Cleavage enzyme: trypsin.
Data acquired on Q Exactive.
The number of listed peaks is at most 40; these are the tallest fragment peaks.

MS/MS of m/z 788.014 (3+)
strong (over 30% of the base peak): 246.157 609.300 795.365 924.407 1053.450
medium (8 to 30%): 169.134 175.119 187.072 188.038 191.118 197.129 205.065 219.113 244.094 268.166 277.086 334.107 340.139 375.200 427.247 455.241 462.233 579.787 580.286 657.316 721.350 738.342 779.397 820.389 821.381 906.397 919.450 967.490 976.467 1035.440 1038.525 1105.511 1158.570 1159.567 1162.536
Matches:
#1 SFVHWYVGEGM[Oxidation]EEGEFSEAR: high, 99%
Modifications: oxidation on M11; Molecular formula: C105H144N26O35S; Matched intensity: 67%; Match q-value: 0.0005
Peak labels: 175.119 = y1, 246.157 = y2, 375.200 = y3, 462.233 = y4, 609.300 = y5, 738.342 = y6, 795.365 = y7, 924.407 = y8, 1053.450 = y9, 657.316 = b5, 919.450 = b7, 976.467 = b8, 1105.511 = b9, 1162.536 = b10, 906.397 = y8-H2O, 1035.440 = y9-H2O, 187.072 = internal GE, 205.065 = internal GM[Oxidation], 244.094 = internal GEG, 277.086 = internal M[Oxidation]E, 334.107 = internal EGM[Oxidation]